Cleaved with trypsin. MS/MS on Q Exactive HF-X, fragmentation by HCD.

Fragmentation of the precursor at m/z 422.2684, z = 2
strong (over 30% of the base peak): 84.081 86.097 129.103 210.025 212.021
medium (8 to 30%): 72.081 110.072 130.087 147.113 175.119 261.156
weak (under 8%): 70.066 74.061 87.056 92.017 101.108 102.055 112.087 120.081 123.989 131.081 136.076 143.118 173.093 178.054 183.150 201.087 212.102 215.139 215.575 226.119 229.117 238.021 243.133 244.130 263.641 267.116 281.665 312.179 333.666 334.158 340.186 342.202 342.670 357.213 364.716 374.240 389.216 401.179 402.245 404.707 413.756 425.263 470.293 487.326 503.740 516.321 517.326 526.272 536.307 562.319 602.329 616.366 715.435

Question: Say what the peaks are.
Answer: 72.081 is imm. V | 84.081 is imm. K-NH3 | 86.097 is imm. L/I | 87.056 is imm. N | 101.108 is a1 | 102.055 is imm. E | 129.103 is y1-H2O | 130.087 is y1-NH3 | 147.113 is y1 | 244.130 is y2-NH3 | 261.156 is y2 | 340.186 is b3-NH3 | 357.213 is b3 | 374.240 is y3 | 413.756 is precursor-NH3++ | 470.293 is b4 | 487.326 is y4 | 616.366 is y5 | 715.435 is y6

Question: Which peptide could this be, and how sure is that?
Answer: KVEILNK
P(correct): 0.99

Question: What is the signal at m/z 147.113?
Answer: mz=147.113; ion=y1; description=the last residue (K), charge 1+

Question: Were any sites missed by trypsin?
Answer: No cut occurred after K1, so the count is 1.

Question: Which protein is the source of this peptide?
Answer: Uncharacterized protein (Esi_0176_0063, D8LGT3), residues 199 to 205.